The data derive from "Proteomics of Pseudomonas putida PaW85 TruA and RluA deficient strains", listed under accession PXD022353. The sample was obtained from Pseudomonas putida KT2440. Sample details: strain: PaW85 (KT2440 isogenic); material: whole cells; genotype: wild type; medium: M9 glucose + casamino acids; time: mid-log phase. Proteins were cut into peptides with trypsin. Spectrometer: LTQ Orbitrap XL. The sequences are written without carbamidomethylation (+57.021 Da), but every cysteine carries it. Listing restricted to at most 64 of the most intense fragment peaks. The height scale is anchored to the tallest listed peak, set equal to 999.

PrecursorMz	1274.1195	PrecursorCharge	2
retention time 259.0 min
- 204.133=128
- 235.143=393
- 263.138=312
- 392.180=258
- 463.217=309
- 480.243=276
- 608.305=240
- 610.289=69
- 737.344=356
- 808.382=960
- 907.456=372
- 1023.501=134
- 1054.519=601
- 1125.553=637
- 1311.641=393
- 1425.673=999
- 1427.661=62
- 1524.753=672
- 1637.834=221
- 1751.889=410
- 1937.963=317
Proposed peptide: YVEAFWNLVNWAFVAEQFEGK (prob. 99%)
Modifications: none | Formula: C124H167N27O32 | Bonds covered: 17 of 20 | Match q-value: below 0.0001 | Source protein: Superoxide dismutase [Fe] (sodB, Q88PD5) | Protein positions: 174-194 | Protein's organism: Pseudomonas putida | Neutral mass: 2546.224 Da
Marked peaks: {"1425.673": "y12", "808.382": "y7", "1524.753": "y13", "1125.553": "y10", "1054.519": "y9", "1751.889": "y15", "235.143": "a2", "1311.641": "y11", "907.456": "y8", "737.344": "y6", "1937.963": "y16", "263.138": "b2", "463.217": "b4", "480.243": "y4", "392.180": "b3", "608.305": "y5", "1637.834": "y14", "1023.501": "b8", "204.133": "y2", "610.289": "b5"}